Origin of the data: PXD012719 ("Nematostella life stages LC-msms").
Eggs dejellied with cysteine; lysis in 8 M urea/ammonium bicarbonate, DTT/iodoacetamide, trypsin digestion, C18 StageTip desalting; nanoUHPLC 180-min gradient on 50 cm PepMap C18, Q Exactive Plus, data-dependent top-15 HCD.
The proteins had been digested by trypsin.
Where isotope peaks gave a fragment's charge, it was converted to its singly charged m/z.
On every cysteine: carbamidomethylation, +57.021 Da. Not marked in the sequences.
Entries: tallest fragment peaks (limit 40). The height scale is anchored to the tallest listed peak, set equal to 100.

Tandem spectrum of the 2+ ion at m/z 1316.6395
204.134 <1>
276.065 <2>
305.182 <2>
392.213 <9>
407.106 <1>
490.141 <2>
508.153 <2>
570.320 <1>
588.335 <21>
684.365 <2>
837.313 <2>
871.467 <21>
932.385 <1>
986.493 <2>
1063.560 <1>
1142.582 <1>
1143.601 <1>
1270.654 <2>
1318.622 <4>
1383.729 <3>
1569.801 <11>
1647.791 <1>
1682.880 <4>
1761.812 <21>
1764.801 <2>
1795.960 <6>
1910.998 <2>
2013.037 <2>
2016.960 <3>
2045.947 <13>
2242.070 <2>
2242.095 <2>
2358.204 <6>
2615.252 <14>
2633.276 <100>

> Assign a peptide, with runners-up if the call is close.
{"CDMTLTDLLGELQRDPWPVSTGK": "very high, 99%"}

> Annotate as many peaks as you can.
| m/z | ion |
|---|---|
| 204.134 | y2 |
| 276.065 | b2 |
| 305.182 | y3 |
| 392.213 | y4 |
| 407.106 | b3 |
| 490.141 | b4-H2O |
| 508.153 | b4 |
| 570.320 | y6-H2O |
| 588.335 | y6 |
| 837.313 | b7 |
| 871.467 | y8 |
| 932.385 | b8-H2O |
| 986.493 | y9 |
| 1270.654 | y11 |
| 1383.729 | y12 |
| 1569.801 | y14 |
| 1682.880 | y15 |
| 1761.812 | b15 |
| 1795.960 | y16 |
| 1910.998 | y17 |

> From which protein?
Protein transport protein SEC23 (NEMVEDRAFT_v1g187740, A7SB00), residues 240 to 262.

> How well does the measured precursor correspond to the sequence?
Error -1.1 ppm vs. calculated m/z 1316.6409.